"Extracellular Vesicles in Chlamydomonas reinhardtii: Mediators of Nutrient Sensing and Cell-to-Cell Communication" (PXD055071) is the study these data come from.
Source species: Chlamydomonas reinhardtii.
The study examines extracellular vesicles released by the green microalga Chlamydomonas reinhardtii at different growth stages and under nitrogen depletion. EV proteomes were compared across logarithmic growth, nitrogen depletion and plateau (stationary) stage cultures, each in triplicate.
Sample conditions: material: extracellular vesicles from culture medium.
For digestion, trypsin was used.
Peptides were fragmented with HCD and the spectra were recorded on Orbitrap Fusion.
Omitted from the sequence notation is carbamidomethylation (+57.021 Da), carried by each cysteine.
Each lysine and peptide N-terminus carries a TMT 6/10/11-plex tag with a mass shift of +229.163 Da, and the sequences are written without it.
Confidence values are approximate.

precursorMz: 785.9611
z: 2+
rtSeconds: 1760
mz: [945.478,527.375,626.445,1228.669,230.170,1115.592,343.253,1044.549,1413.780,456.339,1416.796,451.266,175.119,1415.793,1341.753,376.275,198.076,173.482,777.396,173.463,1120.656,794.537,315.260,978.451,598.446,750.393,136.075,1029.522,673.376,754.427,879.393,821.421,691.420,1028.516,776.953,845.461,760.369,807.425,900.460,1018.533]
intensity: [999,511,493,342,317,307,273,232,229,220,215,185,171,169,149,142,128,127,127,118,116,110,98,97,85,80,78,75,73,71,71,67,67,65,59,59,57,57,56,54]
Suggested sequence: LLAVPAPGGDLYR
Est. probability: 99%
Mods: only the fixed ones; Molecular formula: C70[13C]4H120N17[15N]O19; Error: -0.3 ppm; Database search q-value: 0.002; Species: Chlamydomonas reinhardtii; Residues the ladder does not order: P5-A6, P7-D10, L11-Y12
Assignments: imm(Y) at 136.075 | y1 at 175.119 | cleaved tag at 230.170 | a1 at 315.260 | b1 at 343.253 | y3 at 451.266 | b2 at 456.339 | b3 at 527.375 | a4 at 598.446 | b4 at 626.445 | y7-NH3 at 760.369 | precursor-H2O++ at 776.953 | y7 at 777.396 | b6 at 794.537 | y9 at 945.478 | y10 at 1044.549 | y11 at 1115.592 | b10 at 1120.656 | y12 at 1228.669